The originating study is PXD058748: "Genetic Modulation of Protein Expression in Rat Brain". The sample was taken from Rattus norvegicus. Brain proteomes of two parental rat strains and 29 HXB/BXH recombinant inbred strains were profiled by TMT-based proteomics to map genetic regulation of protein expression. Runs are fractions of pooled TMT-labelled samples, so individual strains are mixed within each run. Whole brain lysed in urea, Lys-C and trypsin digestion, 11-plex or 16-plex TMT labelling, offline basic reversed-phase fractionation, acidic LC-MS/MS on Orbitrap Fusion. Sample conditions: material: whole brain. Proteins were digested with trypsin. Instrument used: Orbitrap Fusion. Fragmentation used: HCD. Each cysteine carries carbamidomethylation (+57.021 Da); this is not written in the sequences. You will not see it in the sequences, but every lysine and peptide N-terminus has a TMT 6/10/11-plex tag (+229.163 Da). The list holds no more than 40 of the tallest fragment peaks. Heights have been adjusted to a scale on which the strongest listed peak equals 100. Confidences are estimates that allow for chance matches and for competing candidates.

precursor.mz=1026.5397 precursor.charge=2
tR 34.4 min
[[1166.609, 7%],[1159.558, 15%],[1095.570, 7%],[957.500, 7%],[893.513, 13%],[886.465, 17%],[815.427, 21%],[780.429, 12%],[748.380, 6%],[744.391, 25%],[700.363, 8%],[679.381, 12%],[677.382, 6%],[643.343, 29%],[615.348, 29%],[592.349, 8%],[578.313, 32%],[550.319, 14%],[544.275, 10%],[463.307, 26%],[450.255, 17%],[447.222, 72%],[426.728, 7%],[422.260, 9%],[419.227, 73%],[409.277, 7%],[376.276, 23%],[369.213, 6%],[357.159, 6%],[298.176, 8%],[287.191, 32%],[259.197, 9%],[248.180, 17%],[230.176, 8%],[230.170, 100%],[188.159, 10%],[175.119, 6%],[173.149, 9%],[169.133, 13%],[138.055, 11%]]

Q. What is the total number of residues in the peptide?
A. Its length is 16 residues.

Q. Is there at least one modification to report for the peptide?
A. Negative.

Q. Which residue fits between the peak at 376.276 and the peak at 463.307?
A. Gap of 87.031 observed, consistent with residue mass 87.032 for serine (S).

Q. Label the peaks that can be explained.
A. 376.28 = y1, 463.31 = y2, 592.35 = y3, 679.38 = y4, 780.43 = y5, 893.51 = y6, 1095.57 = y8, 1166.61 = y9, 287.19 = b1, 447.22 = b2, 544.28 = b3, 643.34 = b4, 744.39 = b5, 815.43 = b6, 886.47 = b7, 957.50 = b8, 1159.56 = b10, 259.20 = a1, 419.23 = a2, 615.35 = a4, 298.18 = int. PVT, 357.16 = int. CPV, 369.21 = int. PVTA, 230.17 = cleaved tag

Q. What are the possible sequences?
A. GCPVTAAASDLTSESK - 0.99

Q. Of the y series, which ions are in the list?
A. y1, y2, y3, y4, y5, y6, y8 and y9.

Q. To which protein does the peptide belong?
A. Holocytochrome c-type synthase (Hccs, D3ZL85), residues 40 to 55.